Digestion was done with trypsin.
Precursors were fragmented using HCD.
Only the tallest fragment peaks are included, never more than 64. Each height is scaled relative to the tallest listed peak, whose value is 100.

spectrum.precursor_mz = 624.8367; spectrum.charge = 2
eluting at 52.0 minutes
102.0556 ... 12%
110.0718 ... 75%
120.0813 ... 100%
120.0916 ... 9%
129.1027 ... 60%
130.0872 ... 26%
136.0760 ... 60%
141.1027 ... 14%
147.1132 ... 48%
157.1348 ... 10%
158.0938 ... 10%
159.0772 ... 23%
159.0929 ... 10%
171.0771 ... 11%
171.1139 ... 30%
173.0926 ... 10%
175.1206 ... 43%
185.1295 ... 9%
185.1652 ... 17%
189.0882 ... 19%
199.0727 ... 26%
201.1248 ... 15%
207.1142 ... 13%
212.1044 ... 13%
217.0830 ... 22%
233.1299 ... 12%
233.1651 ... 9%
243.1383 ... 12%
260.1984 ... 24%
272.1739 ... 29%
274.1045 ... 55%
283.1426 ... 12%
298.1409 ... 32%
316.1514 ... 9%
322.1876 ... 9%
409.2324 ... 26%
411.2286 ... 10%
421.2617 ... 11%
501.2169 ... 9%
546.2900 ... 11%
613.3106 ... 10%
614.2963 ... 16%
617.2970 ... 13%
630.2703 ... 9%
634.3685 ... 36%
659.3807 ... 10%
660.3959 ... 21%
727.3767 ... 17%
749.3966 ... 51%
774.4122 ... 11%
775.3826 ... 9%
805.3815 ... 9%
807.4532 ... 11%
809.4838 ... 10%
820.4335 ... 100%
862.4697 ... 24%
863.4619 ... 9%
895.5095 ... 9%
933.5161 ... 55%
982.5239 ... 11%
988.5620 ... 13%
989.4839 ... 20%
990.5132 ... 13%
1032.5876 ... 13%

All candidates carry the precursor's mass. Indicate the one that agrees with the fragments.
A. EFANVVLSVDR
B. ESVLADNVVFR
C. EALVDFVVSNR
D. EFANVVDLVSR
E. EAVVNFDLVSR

Option B. Matching the b and y ions to the spectrum gives 1 for A, 10 for B, 2 for C, 1 for D and 1 for E.

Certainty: 99%
Peak labels: y7 (820.4335), immonium F (120.0813), y8 (933.5161), y6 (749.3966), y1 (175.1206), y5 (634.3685), b3-18 (298.1409), b2-18 (199.0727), b2 (217.0830), a2 (189.0882), y9 (1032.5876), a1 (102.0556), y3 (421.2617), b4-18 (411.2286), y1-17 (158.0938), b3 (316.1514), y2 (322.1876)